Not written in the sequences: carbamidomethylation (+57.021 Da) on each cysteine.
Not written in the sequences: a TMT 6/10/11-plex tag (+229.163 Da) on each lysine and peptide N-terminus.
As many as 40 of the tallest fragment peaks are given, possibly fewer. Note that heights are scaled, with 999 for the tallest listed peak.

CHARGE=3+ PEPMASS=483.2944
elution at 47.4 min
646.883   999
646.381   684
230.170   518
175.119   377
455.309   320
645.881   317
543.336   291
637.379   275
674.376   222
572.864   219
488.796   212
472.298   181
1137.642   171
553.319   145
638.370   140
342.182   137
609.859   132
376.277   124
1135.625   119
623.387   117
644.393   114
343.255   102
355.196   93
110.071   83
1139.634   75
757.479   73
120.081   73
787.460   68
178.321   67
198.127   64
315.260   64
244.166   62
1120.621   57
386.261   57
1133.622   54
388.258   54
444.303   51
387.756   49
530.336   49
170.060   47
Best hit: LEAMLKER 99%
Mods: only the fixed ones; Theoretical neutral mass: 1446.8634 Da; Error: -1.4 ppm; Share of listed intensity explained: 52%; Cleavages seen: 7 of 7; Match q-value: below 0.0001; Protein's organism: Homo sapiens
Fragment assignments:
ion	m/z
y1	175.12
intact tag	230.17
a1	315.26
b1	343.26
y4²⁺	387.76
a2	444.30
b2	472.30
y6²⁺	488.80
b3	543.34
y7²⁺	553.32
b6²⁺	572.86
b7²⁺	637.38
y3-NH3	644.39
a4	646.38
b4	674.38
y4-NH3	757.48
b5	787.46

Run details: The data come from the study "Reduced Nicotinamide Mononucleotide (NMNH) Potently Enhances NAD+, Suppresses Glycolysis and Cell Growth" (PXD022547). Organism: Homo sapiens. Digestion protease: trypsin. Instrument: Orbitrap Fusion Lumos; fragmentation: HCD.